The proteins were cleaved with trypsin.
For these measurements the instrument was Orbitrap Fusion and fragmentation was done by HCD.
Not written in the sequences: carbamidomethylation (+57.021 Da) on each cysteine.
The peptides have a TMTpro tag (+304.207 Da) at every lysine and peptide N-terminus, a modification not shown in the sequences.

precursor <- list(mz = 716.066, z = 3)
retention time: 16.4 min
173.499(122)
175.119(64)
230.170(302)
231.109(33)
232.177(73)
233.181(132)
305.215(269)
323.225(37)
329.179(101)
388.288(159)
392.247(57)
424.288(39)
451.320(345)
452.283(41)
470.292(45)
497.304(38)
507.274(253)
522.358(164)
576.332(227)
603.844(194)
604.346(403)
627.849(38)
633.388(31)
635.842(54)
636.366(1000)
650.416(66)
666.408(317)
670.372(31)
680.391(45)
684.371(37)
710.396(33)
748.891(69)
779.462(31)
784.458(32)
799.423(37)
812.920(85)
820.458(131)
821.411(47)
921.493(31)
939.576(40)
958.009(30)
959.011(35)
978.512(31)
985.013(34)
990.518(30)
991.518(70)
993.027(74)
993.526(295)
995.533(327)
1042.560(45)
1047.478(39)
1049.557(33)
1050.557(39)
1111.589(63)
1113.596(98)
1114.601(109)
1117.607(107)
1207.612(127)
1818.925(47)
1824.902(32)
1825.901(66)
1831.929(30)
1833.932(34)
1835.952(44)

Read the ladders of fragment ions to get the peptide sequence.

Precursor record: m/z 716.066 | charge 3+ | neutral mass 2145.176 Da.

The y ladder begins at 19.018 (water plus a proton) and is read from the C-terminus:
y1 451.320: +432.302 = K(+304.21)
y2 522.358: +71.038 = A
y3 650.416: +128.058 = Q
y4 779.462: +129.046 = E
y6 995.533: +216.071 = tentatively D + T, or E + S, order unknown
y8 1207.612: +212.079 = tentatively D + P, order unknown
From the last y ion to the intact peptide (MH+): 938.57 = a gap, not read here

b series, N-terminal residue first, counted from a proton (1.007):
b1 392.247: +391.240 = S with the terminal +304.21
b2 507.274: +115.027 = D
b3 939.576: +432.302 = K(+304.21)

Partial sequence: SDK<gap 212.079><gap 216.071>EQAK.

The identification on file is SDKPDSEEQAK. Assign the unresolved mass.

212.079 Da is PD, whose residues add up to 212.080.
216.071 Da is SE, whose residues add up to 216.075.
Whole peptide: calculated 2145.174 Da, measured 2145.176.

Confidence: confident, 99%
Explained peaks: 305.215 whole tag, 392.247 b1, 451.320 y1, 470.292 b3++, 507.274 b2, 522.358 y2, 576.332 b5++, 633.388 y3-NH3, 650.416 y3, 684.371 b7++, 710.396 precursor-NH3+++, 748.891 b8++, 779.462 y4, 812.920 b9++, 820.458 y9++, 939.576 b3, 978.512 y6-NH3, 995.533 y6, 1207.612 y8